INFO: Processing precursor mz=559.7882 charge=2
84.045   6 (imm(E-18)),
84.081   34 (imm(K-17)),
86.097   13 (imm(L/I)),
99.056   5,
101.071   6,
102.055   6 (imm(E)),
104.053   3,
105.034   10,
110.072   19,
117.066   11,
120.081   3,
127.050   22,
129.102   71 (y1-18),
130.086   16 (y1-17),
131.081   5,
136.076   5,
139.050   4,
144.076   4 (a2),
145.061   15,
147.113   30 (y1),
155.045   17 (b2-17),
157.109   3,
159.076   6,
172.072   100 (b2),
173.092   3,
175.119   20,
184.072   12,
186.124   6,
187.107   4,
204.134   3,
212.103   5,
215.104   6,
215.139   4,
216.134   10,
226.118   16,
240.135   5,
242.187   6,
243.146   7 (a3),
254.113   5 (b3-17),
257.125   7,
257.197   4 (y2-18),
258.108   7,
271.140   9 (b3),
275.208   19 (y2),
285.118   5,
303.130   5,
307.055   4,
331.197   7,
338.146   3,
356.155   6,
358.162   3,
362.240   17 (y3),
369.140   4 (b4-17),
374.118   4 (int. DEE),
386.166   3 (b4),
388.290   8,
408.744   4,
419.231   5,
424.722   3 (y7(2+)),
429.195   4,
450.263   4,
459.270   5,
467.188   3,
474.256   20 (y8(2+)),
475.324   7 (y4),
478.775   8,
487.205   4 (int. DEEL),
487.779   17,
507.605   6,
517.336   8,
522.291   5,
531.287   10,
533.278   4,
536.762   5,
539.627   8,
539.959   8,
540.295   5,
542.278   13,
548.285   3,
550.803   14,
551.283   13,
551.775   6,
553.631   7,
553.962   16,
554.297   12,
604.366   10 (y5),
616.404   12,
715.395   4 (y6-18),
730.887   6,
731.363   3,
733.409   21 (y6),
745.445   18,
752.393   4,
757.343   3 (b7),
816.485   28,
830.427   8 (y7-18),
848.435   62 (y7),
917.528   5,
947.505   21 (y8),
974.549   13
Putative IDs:
1) GNVDEELSKK	99%
PTMs: none; Elemental formula: C46H79N13O19; Calculated mass: 1117.5615 Da; Bond coverage: 8 of 9; Species: Homo sapiens; Neutral mass: 1117.562 Da; Order not shown by the fragments: G1-N2
Likely also present: GSGTAEVELKK [z=2] - b2 = 145.061 | b4 = 303.130 | y3 = 388.290 | y4 = 517.336 | y5 = 616.404 | y6 = 745.445 | y7 = 816.485 | y8 = 917.528 | y9 = 974.549

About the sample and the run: The study's record names Homo sapiens and Mus musculus. Digestion: trypsin. Spectra were acquired on Q Exactive.